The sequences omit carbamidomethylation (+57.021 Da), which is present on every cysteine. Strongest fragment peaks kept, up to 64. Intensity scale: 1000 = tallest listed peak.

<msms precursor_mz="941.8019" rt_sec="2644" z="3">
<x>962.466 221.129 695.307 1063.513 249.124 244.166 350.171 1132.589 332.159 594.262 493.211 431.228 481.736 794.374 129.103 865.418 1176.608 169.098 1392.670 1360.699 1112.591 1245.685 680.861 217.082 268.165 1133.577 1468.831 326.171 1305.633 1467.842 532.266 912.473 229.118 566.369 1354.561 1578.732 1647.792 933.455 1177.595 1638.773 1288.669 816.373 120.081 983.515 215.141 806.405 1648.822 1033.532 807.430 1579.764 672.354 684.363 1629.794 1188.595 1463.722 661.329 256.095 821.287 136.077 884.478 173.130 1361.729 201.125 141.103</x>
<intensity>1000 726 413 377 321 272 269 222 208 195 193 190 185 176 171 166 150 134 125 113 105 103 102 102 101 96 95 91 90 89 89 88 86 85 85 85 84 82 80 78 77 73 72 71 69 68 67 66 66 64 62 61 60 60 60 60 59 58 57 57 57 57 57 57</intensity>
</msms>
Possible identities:
1. HQGPSSLDLQTLN[Deamidated]NRQVSQVCRER [speculative, 30%]
2. HQGPSSLDLQTLNN[Deamidated]RQVSQVCRER [speculative, 5%]
Annotated peaks under the best match:
594.262  b6
1063.513  b10
532.266  b10 2+
1392.670  b13 +TLN[Deamidated]

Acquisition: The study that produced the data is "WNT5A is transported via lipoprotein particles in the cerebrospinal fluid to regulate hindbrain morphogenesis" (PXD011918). The sample was prepared from Rattus norvegicus. The digesting enzyme was trypsin. The mass spectrometer used for acquisition was LTQ Orbitrap Elite.